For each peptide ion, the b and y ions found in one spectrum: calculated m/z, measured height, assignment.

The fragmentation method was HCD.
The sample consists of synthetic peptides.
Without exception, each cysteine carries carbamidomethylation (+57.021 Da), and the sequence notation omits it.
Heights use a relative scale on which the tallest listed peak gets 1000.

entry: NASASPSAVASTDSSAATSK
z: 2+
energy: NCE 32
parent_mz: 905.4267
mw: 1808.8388
moz: [1379.665, 1025.475, 954.437, 186.087, 1124.543, 1466.697, 690.336, 651.331, 273.119, 431.188, 867.405, 1282.612, 1195.580, 344.156, 335.193, 406.230, 766.358, 1537.734, 477.267, 234.145, 564.299, 785.379, 1624.766, 528.241, 733.852, 147.113]
I: [1000, 740, 410, 380, 380, 300, 220, 180, 160, 160, 140, 140, 130, 110, 100, 80, 80, 80, 70, 60, 60, 50, 50, 30, 30, 20]
ann: ["y15+", "y11+", "y10+", "b2+", "y12+", "y16+", "y15++", "y7+", "b3+", "b5+", "y9+", "y14+", "y13+", "b4+", "y3+", "y4+", "y8+", "y17+", "y5+", "y2+", "y6+", "b9+", "y18+", "b6+", "y16++", "y1+"]

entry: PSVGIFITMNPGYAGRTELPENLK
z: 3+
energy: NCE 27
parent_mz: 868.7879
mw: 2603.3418
moz: [1076.049, 945.973, 946.472, 1003.014, 1002.515, 1161.102, 341.182, 454.266, 185.092, 772.907, 895.449, 600.335, 829.928, 601.334, 284.160, 1132.591, 714.419, 1210.636, 1544.807, 1254.152, 147.113, 374.240, 260.197, 357.213, 815.466, 831.427, 1060.550, 1156.632, 1229.625, 1173.083]
I: [1000, 754, 754, 541, 492, 410, 361, 279, 246, 213, 213, 197, 197, 180, 148, 115, 98, 98, 98, 82, 66, 66, 49, 33, 33, 33, 33, 33, 33, 16]
ann: ["y19++", "y17++", "b18++", "b19++", "y18++", "y21++", "b4+", "b5+", "b2+", "y14++", "y16++", "y5+", "y15++", "b6+", "b3+", "y20++", "b7+", "y22++", "y14+", "y23++", "y1+", "y3+", "y2+", "y6++", "b8+", "b16++", "b10+", "y10+", "b23++", "b22++"]

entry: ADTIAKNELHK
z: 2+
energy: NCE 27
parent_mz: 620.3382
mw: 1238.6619
moz: [527.306, 839.473, 547.285, 288.119, 956.505, 284.172, 640.341, 768.436, 147.113, 1093.564, 476.782, 843.421, 397.256, 401.203, 584.820, 420.240, 472.240, 952.557, 187.071]
I: [1000, 680, 500, 380, 310, 270, 270, 270, 220, 200, 190, 160, 150, 150, 100, 90, 90, 90, 70]
ann: ["y9++", "y7+", "b10++", "b3+", "b9+", "y2+", "y5+", "y6+", "y1+", "b10+", "y8++", "b8+", "y3+", "b4+", "y10++", "y7++", "b5+", "y8+", "b2+"]

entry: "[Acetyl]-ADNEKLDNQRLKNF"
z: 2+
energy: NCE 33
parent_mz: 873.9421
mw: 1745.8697
moz: [1034.538, 1147.622, 919.511, 343.125, 734.381, 472.167, 1275.717, 638.362, 713.346, 229.082, 677.409, 408.224, 828.373, 759.905, 805.468, 791.403, 280.129, 817.418, 1226.576, 1404.759, 613.792, 166.086]
I: [1000, 990, 730, 450, 390, 370, 350, 290, 280, 250, 220, 210, 210, 170, 170, 140, 130, 100, 100, 100, 60, 50]
ann: ["y8+", "y9+", "y7+", "b3+", "b12++", "b4+", "y10+", "y10++", "b6+", "b2+", "y5+", "y3+", "b7+", "y12++", "y6+", "b13++", "y2+", "y13++", "b10+", "y11+", "b10++", "y1+"]

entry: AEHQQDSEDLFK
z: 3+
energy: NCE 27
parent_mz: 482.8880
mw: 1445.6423
moz: [522.292, 738.367, 651.335, 294.181, 355.149, 853.394, 407.265, 147.113, 466.204, 594.263, 623.789, 709.290, 338.146, 297.635, 688.310, 398.665, 201.087, 796.322, 369.687, 1040.392, 577.241, 233.606, 520.699, 925.365, 1153.476, 261.650, 326.171, 463.186, 981.452, 1109.511]
I: [1000, 990, 840, 590, 490, 490, 340, 330, 330, 260, 260, 250, 200, 150, 150, 140, 130, 130, 100, 90, 80, 70, 70, 30, 30, 20, 20, 20, 20, 20]
ann: ["y4+", "y6+", "y5+", "y2+", "b6++", "y7+", "y3+", "y1+", "b4+", "b5+", "y10++", "b6+", "b3+", "b5++", "y11++", "b7++", "b2+", "b7+", "y6++", "b9+", "b10++", "b4++", "b9++", "b8+", "b10+", "y4++", "y5++", "b8++", "y8+", "y9+"]

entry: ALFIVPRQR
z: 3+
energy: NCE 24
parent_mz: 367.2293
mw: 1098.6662
moz: [458.280, 384.746, 514.822, 459.279, 328.204, 185.128, 278.669, 556.331, 175.119, 655.400]
I: [1000, 160, 80, 70, 60, 50, 30, 30, 10, 10]
ann: ["y7++", "y6++", "y8++", "y3+", "y5++", "b2+", "y4++", "y4+", "y1+", "y5+"]

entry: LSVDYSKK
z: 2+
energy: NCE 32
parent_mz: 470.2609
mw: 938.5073
moz: [826.430, 739.398, 640.330, 201.123, 525.303, 362.240, 413.719, 275.208, 370.203, 147.113, 415.219, 320.669, 397.208]
I: [1000, 660, 630, 410, 390, 190, 160, 150, 120, 80, 30, 10, 10]
ann: ["y7+", "y6+", "y5+", "b2+", "y4+", "y3+", "y7++", "y2+", "y6++", "y1+", "b4+", "y5++", "b7++"]